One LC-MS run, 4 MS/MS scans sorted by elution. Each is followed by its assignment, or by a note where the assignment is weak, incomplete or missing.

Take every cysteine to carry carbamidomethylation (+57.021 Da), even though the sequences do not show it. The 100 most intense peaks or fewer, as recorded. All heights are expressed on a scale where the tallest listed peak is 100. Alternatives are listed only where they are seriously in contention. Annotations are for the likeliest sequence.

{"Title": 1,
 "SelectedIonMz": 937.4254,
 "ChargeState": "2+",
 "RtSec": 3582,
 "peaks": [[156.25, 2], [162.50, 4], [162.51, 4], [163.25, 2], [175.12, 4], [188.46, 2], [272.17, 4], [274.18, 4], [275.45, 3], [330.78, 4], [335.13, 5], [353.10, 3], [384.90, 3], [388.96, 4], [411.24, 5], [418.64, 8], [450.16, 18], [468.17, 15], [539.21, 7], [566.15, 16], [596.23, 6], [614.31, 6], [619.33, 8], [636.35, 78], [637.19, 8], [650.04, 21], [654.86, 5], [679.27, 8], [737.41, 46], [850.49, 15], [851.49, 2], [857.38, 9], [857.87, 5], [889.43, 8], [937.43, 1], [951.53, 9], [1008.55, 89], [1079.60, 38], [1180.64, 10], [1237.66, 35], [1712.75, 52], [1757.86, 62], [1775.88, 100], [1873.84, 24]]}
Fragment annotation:
m/z 175.12: y1
m/z 274.18: y2
m/z 411.24: y3
m/z 636.35: y5
m/z 737.41: y6
m/z 850.49: y7
m/z 951.53: y8
m/z 1008.55: y9
m/z 1079.60: y10
m/z 1180.64: y11
m/z 1237.66: y12
m/z 619.33: y12++
m/z 654.86: y13++
m/z 566.15: b5
m/z 637.19: b6
m/z 468.17: b5-H3PO4
m/z 539.21: b6-H3PO4
m/z 596.23: b7-H3PO4
m/z 937.43: prec++
m/z 1873.84: prec
m/z 851.49: y7 13C
Leading candidate: [Gln->pyro-Glu]-QAST[Phospho]DAGTAGTLTPQHVR
Confidence in the match: moderate
Competing matches: [Gln->pyro-Glu]-QAS[Phospho]TDAGTAGTLTPQHVR [very weak]

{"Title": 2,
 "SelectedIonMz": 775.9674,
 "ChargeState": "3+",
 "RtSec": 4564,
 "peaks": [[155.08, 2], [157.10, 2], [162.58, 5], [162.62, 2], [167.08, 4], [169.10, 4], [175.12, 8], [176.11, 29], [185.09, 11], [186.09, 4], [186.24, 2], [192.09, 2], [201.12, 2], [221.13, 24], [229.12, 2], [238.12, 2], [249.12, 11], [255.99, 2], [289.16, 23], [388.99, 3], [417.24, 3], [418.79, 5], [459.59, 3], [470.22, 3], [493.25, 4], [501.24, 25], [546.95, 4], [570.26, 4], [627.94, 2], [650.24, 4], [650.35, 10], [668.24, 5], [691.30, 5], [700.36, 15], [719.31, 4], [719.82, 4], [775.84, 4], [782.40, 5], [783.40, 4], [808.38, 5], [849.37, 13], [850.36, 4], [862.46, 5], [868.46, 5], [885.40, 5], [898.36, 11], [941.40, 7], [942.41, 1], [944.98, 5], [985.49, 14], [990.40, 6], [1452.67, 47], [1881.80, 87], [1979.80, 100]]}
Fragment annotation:
m/z 175.12: y1
m/z 289.16: y2
m/z 501.24: y4
m/z 668.24: y5
m/z 249.12: b2
m/z 570.26: y5-H3PO4
m/z 898.36: y16-H3PO4++
m/z 1979.80: y18-H3PO4
m/z 990.40: y18-H3PO4++
m/z 221.13: a2
Leading candidate: FTPSPYHGMSS[Phospho]EGSLS[Phospho]PDNR
Confidence in the match: weak
Competing matches: FTPSPYHGMS[Phospho]SEGSLS[Phospho]PDNR [very weak]; FTPSPYHGMSSEGS[Phospho]LS[Phospho]PDNR [very weak]; FTPS[Phospho]PYHGMSSEGSLS[Phospho]PDNR [very weak]

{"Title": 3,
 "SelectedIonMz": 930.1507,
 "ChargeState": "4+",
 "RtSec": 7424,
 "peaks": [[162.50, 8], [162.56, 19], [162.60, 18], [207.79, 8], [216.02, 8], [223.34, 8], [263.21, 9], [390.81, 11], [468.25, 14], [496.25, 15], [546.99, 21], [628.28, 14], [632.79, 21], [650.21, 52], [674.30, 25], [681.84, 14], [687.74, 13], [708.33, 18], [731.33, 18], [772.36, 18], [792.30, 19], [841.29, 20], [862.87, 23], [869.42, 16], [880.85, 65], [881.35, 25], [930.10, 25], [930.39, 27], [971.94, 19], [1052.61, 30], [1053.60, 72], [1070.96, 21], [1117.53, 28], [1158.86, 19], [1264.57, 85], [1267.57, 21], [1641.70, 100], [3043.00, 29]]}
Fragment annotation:
m/z 468.25: y4
m/z 628.28: y5
m/z 1264.57: y11
m/z 632.79: y11++
m/z 1641.70: y14
m/z 496.25: b5
m/z 869.42: b8
m/z 1117.53: b10
m/z 674.30: y12-H3PO4++
m/z 772.36: y14-H3PO4++
m/z 862.87: y15-H3PO4++
m/z 1070.96: y19-H3PO4++
m/z 731.33: b14-H2O++
Leading candidate: VASTHPEFFTFGSATSDLT[Phospho]PVT[Phospho]PTTAEHCSAYK
Confidence in the match: moderate
Competing matches: VASTHPEFFTFGSATS[Phospho]DLTPVT[Phospho]PTTAEHCSAYK [very weak]

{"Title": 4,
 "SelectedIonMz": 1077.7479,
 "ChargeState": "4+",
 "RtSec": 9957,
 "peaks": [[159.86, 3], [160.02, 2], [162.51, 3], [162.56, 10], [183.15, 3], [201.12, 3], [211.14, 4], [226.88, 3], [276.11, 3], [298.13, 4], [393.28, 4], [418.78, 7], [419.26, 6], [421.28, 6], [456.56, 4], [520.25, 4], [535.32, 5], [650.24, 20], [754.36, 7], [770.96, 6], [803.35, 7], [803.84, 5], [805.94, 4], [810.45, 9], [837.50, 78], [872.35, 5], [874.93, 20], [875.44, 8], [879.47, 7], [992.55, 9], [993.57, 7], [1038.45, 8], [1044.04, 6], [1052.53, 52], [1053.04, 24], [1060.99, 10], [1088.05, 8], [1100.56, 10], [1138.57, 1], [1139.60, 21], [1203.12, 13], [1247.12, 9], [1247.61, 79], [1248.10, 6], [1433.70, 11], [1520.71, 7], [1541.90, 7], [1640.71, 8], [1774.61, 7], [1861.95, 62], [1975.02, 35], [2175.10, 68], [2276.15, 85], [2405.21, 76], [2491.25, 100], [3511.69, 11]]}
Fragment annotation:
m/z 837.50: y7
m/z 419.26: y7++
m/z 874.93: y14++
m/z 1861.95: y15
m/z 1975.02: y16
m/z 1052.53: y17++
m/z 2175.10: y18
m/z 1088.05: y18++
m/z 2276.15: y19
m/z 1138.57: y19++
m/z 2405.21: y20
m/z 1203.12: y20++
m/z 211.14: b2
m/z 421.28: b4
m/z 535.32: b5
m/z 810.45: b7
m/z 1139.60: b10
m/z 1044.04: y17-NH3++
m/z 1640.71: y27-H2O++
m/z 879.47: b8-H2O
m/z 992.55: b9-H2O
m/z 183.15: a2
m/z 393.28: a4
m/z 201.12: internal SI
Leading candidate: LPPINQFSIES[Phospho]DS[Phospho]DLSETAELIEEYEVFDPSRPRPK
Confidence in the match: very weak
Competing matches: LPPINQFSIESDS[Phospho]DLS[Phospho]ETAELIEEYEVFDPSRPRPK [very weak]; LPPINQFSIES[Phospho]DSDLS[Phospho]ETAELIEEYEVFDPSRPRPK [very weak]; LPPINQFS[Phospho]IES[Phospho]DSDLSETAELIEEYEVFDPSRPRPK [very weak]

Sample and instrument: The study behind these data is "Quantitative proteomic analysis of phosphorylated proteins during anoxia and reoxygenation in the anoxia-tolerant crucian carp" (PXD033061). The sample analysed here came from Carassius carassius. Experimental condition: material: brain; extract: phosphopeptides (TiO2 enrichment). The digestion used trypsin. The mass spectrometer was Q Exactive.